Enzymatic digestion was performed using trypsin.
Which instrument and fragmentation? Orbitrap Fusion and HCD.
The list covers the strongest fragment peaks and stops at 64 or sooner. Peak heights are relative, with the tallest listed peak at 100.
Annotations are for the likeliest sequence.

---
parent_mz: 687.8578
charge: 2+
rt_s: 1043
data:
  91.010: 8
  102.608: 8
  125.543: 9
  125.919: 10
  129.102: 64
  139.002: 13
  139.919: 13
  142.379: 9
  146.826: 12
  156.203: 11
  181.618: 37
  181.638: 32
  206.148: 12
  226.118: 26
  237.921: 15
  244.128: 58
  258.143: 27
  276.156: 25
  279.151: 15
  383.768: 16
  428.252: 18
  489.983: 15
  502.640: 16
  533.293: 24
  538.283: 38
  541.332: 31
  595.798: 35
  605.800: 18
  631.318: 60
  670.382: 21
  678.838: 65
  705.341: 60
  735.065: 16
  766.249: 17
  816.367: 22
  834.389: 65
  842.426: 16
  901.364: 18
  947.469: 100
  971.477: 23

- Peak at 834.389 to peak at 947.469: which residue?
  Gap of 113.080 observed, consistent with residue mass 113.084 for leucine or isoleucine (L/I).

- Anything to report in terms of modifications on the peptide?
  No, nothing to report.

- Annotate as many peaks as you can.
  {"y2": 276.156, "y4": 533.293, "y6": 705.341, "y7": 834.389, "y8": 947.469, "y9++": 538.283, "y10++": 595.798, "y11++": 631.318, "b4": 428.252, "b5": 541.332, "b6": 670.382, "b8": 842.426, "b9": 971.477, "y1-H2O": 129.102, "y2-H2O": 258.143, "y7-H2O": 816.367, "b11-H2O++": 605.800, "DK internal": 244.128}

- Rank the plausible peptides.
  LADKLEGDEKEK (confidence 0.99)

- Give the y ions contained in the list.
  y2, y4, y6, y7, y8, y9, y10 and y11.

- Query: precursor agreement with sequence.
  Calc. m/z 687.8592, error -2.0 ppm.

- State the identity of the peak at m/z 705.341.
  You are looking at y6 at m/z 705.341, which corresponds to the last 6 residues (GDEKEK), charge 1+.